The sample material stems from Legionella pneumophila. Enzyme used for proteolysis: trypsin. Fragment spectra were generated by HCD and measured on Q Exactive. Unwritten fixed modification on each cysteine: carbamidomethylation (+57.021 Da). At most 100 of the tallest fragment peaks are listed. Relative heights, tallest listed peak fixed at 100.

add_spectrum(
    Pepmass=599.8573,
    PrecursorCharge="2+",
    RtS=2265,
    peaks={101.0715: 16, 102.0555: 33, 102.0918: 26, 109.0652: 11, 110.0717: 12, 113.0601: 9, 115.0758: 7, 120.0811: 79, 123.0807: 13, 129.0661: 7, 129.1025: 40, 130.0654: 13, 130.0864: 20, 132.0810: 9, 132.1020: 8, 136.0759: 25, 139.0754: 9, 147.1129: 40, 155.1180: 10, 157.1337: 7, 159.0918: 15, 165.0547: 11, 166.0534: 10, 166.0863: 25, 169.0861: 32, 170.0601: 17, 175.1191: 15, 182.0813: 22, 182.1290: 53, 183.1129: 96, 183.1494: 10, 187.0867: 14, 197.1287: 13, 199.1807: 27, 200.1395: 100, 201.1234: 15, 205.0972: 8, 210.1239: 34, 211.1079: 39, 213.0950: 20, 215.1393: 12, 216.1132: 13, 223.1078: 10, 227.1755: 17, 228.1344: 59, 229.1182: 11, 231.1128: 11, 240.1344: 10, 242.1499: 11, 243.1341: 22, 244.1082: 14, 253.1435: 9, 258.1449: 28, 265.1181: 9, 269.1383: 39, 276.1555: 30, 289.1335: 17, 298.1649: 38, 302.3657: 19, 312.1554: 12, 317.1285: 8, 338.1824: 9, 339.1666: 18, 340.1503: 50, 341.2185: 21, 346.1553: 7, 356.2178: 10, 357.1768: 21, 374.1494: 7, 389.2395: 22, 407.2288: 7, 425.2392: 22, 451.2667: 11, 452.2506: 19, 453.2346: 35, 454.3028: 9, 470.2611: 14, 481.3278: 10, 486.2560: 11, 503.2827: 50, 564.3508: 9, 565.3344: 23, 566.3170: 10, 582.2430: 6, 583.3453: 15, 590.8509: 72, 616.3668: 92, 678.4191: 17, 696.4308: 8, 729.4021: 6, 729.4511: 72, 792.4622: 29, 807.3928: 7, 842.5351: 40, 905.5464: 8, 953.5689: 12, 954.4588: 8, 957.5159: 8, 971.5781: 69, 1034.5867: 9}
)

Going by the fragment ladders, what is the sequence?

In neutral form, the 2+ precursor at m/z 599.8573 has a mass of 1197.700 Da.

y series (read from the C-terminus; start 19.018, water plus a proton):
y1 147.1129: +128.0951 = K
y2 276.1555: +129.0426 = E
y3 389.2395: +113.0840 = L/I
y4 503.2827: +114.0432 = N
y5 616.3668: +113.0841 = L/I
y6 729.4511: +113.0843 = L/I
y7 842.5351: +113.0840 = L/I
y8 971.5781: +129.0430 = E
Whole peptide (MH+) minus the last y ion: 227.13 = a gap (could be A + R, or L/I + N, or Q + V, in either order)

b ladder, read from the N-terminal end, beginning with a proton (1.007):
b2 228.1344: +227.1271 = a gap (could be A + R, or L/I + N, or Q + V, in either order)
b3 357.1768: +129.0424 = E
b4 470.2611: +113.0843 = L/I
b5 583.3453: +113.0842 = L/I
b6 696.4308: +113.0855 = L/I

From these steps alone: {227.1271}ELLLNLEK. L is written for L/I.

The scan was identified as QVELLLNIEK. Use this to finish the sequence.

Gap 227.1271 -> QV (227.127)
Peptide mass: 1197.697 Da (calculated).

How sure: firm
Ions assigned:
ion	m/z
a1	101.0715
immonium E	102.0555
y1-H2O	129.1025
y1-NH3	130.0864
y1	147.1129
internal LL-CO	199.1807
a2	200.1395
internal VE-CO	201.1234
b2-H2O	210.1239
b2-NH3	211.1079
internal EL-CO	215.1393
internal LL	227.1755
b2	228.1344
internal VE	229.1182
internal EL	243.1341
y2-H2O	258.1449
y2	276.1555
b3-H2O	339.1666
b3-NH3	340.1503
internal LLN	341.2185
internal ELL	356.2178
b3	357.1768
y3	389.2395
b4-H2O	452.2506
b4-NH3	453.2346
internal LLLN	454.3028
b4	470.2611
y4-NH3	486.2560
y4	503.2827
b5-H2O	565.3344
b5-NH3	566.3170
b5	583.3453
prec-H2O(2+)	590.8509
y5	616.3668
b6-H2O	678.4191
b6	696.4308
y6	729.4511
b7-H2O	792.4622
y7	842.5351
b8-H2O	905.5464
y8-H2O	953.5689
y8	971.5781
b9-H2O	1034.5867